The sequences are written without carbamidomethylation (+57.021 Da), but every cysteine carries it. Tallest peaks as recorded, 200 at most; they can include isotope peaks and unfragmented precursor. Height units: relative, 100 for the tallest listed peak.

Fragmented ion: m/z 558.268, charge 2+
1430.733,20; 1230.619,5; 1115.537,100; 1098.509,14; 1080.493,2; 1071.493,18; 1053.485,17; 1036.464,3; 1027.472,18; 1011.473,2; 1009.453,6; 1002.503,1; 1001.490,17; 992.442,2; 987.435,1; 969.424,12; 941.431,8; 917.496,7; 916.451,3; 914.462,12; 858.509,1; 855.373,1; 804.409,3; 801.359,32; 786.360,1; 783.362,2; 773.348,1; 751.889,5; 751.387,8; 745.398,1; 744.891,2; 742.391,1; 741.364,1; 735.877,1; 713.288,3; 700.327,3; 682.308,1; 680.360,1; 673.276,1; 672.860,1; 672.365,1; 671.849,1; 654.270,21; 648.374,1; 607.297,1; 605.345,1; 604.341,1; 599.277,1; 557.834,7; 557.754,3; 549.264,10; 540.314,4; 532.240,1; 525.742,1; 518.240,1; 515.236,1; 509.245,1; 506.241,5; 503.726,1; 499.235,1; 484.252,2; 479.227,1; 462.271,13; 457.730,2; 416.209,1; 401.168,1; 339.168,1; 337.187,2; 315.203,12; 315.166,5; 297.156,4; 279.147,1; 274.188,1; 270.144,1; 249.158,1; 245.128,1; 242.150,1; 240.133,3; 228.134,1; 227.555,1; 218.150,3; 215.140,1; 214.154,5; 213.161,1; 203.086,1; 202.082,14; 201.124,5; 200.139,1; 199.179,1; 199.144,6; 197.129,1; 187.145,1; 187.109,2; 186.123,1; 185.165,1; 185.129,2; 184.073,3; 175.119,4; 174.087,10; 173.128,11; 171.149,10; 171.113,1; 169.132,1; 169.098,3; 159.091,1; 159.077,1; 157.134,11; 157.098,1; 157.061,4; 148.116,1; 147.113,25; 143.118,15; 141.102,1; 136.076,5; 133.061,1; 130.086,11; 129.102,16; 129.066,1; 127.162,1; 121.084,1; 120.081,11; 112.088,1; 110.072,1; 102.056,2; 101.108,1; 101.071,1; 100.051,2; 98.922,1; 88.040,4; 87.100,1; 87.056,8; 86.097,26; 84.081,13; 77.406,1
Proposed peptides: {"NSLTTDFPAK and a sodium ion in place of a proton (+21.982 Da), position not fixed by the fragments": 0.90}
Ions assigned: 1115.54 prec | 86.10 imm L/I | 147.11 y1 | 654.27 b6 | 1001.49 y9 | 129.10 y1-H2O | 202.08 b2 | 84.08 imm K-NH3 | 462.27 y4 | 315.20 y3 | 969.42 b9 | 914.46 y8 | 120.08 imm F | 130.09 y1-NH3 | 174.09 a2 | 549.26 prec-H2O^2 | 941.43 a9 | 87.06 a1 | 315.17 b3 | 201.12 y2-NH3 | 297.16 b3-H2O | 700.33 y6 | 218.15 y2 | 184.07 b2-H2O | 783.36 y7-H2O | 457.73 y8^2 | 101.11 imm K | 599.28 y5 | 148.12 y1 isotope | 203.09 b2 isotope | 682.31 y6-H2O | 416.21 b4 | 200.14 y2-H2O | 87.10 imm L/I isotope | 121.08 imm F isotope

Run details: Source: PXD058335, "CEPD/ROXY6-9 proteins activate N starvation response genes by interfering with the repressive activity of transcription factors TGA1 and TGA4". Source species: Arabidopsis thaliana. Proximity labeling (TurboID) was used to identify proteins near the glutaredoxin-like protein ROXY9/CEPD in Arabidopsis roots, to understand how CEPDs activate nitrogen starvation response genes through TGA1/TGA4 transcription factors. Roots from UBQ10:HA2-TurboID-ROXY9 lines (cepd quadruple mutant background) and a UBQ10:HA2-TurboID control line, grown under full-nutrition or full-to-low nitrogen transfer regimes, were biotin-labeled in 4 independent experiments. Experimental condition: strain: Col-0; material: root; treatment: biotin 150 µM, 1 h; extract: streptavidin pull-down of biotinylated proteins. Protein cleavage by trypsin. Measurements were performed with Q Exactive HF as the instrument. Fragment peaks have been charge-reduced to 1+ wherever their charge could be determined.